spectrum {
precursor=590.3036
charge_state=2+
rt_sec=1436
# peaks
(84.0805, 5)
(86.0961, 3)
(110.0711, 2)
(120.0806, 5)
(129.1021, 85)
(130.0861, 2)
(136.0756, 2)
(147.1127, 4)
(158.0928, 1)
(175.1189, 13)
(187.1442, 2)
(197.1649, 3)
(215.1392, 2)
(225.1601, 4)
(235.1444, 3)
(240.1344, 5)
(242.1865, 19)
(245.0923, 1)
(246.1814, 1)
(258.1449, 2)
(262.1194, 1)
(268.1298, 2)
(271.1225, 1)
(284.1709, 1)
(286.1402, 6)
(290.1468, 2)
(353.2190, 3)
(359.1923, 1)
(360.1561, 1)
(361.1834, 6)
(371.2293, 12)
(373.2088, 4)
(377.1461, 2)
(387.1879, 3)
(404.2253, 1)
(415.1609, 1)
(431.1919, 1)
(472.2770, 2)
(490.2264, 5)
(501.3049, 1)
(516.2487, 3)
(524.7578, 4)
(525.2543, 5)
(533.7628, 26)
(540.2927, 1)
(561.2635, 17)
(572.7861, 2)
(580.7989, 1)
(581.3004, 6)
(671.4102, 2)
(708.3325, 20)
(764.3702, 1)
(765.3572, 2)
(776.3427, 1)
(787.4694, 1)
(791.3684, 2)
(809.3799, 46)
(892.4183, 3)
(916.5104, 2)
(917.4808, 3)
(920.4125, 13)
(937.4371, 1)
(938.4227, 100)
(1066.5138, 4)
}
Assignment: LKETFAEADR (99%)
Modifications: none
Chemical formula: C51H82N14O18
Theoretical neutral mass: 1178.5932 Da
Mass error: -0.4 ppm
Bonds covered: 9 of 9
Precursor neutral mass: 1178.593 Da
Peak assignments: K-NH3 immonium 84.0805; L/I immonium 86.0961; F immonium 120.0806; y1-NH3 158.0928; y1 175.1189; b2-NH3 225.1601; internal KE-H2O 240.1344; b2 242.1865; internal KE 258.1449; y2 290.1468; b3-H2O 353.2190; internal KET 359.1923; y3 361.1834; b3 371.2293; b4 472.2770; y4 490.2264; y9-H2O 2+ 524.7578; y9-NH3 2+ 525.2543; y9 2+ 533.7628; y5 561.2635; parent-H2O 2+ 581.3004; y6 708.3325; y7-H2O 791.3684; y7 809.3799; y8-H2O 920.4125; y8 938.4227; y9 1066.5138
Probable second peptide in the scan: FNDMAVKPEK/2 at m/z 589.80, with y1 147.1127; b2 262.1194; y3 373.2088; b3 377.1461; y4 501.3049; y6 671.4102; y8 917.4808

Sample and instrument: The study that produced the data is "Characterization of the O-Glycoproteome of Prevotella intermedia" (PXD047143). Organism(s): Prevotella intermedia ATCC 25611 = DSM 20706. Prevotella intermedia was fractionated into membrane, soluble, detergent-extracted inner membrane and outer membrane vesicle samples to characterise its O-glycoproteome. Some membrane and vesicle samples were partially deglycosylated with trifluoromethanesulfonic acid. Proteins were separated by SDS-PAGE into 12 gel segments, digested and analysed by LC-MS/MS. Proteins were subjected to digestion with trypsin. The instrument was Orbitrap Fusion Lumos.